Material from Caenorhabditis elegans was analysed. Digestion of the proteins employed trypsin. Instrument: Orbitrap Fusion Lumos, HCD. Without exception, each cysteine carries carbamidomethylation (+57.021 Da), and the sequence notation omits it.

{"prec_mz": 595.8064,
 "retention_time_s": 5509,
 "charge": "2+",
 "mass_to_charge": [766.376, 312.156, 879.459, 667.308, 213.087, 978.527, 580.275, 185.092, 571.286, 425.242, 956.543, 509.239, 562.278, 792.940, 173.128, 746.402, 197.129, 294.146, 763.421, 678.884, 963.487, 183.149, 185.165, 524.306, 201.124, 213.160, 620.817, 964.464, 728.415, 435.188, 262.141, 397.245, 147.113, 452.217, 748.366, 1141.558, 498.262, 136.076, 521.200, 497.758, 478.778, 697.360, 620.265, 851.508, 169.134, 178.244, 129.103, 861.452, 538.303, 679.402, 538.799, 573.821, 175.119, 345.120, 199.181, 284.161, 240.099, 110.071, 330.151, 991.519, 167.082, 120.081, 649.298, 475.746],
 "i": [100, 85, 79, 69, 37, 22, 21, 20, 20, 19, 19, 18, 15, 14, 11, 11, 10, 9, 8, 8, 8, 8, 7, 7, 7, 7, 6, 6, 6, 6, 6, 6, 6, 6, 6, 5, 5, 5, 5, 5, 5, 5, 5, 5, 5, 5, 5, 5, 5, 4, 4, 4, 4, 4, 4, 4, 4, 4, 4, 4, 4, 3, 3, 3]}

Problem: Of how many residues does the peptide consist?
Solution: The peptide has 11 residues.

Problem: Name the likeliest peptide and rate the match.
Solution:
1. DPVIVSAGW(+3.99)DK: high

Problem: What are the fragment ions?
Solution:
129.103,y1-H2O
147.113,y1
169.134,internal PV-CO
185.092,a2
185.165,internal VI-CO
197.129,internal PV
213.087,b2
213.160,internal VI
262.141,y2
284.161,a3
294.146,b3-H2O
312.156,b3
397.245,a4
425.242,b4
435.188,y3-NH3
452.217,y3
509.239,y4
524.306,b5
580.275,y5
649.298,y6-H2O
667.308,y6
748.366,y7-H2O
766.376,y7
861.452,y8-H2O
879.459,y8
978.527,y9